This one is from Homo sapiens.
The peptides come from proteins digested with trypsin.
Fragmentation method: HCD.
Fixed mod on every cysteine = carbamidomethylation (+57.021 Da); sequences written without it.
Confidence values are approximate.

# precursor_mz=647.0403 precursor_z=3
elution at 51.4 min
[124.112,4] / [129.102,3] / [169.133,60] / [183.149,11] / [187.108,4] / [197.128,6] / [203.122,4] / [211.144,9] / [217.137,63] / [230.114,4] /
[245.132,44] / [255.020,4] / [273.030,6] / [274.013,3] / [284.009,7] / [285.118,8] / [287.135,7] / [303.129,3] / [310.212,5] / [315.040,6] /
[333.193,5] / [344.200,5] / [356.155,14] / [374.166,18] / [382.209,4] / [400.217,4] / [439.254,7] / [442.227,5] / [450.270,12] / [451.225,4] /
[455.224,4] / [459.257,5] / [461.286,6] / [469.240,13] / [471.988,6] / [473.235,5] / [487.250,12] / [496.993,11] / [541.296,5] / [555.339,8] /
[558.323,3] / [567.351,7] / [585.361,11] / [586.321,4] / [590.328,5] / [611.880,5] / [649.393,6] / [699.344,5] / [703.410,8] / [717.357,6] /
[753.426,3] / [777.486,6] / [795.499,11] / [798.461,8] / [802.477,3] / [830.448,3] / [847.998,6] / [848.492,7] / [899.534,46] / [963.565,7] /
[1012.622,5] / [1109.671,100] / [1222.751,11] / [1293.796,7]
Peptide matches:
1) LMVSGSAALPLPVLEKWK	0.99
Modifications: none; Formula: C91H151N21O23S; Mass error: -1.1 ppm; Taxon: Homo sapiens
Fragment ions: 333.193: y2 +WK; 461.286: y3 +K; 590.328: y4 +E; 703.410: y5 +L; 802.477: y6 +V; 899.534: y7 +P; 450.270: y7++; 1012.622: y8 +L; 1109.671: y9 +P; 555.339: y9++; 1222.751: y10 +L; 611.880: y10++; 1293.796: y11 +A; 798.461: y15++; 847.998: y16++ +V; 245.132: b2 +LM; 344.200: b3 +V; 717.357: b8; 830.448: b9 +L; 129.102: y1-H2O; 699.344: b8-H2O; 217.137: a2; 169.133: internal PV-CO; 183.149: internal LP-CO; 187.108: internal VS; 197.128: internal PV; 211.144: internal LP; 230.114: internal SAA; 287.135: internal GSAA; 303.129: internal SGSA; 310.212: internal LPV; 439.254: internal PVLE; 567.351: internal PVLEK; 649.393: internal PLPVLE; 753.426: internal PVLEKW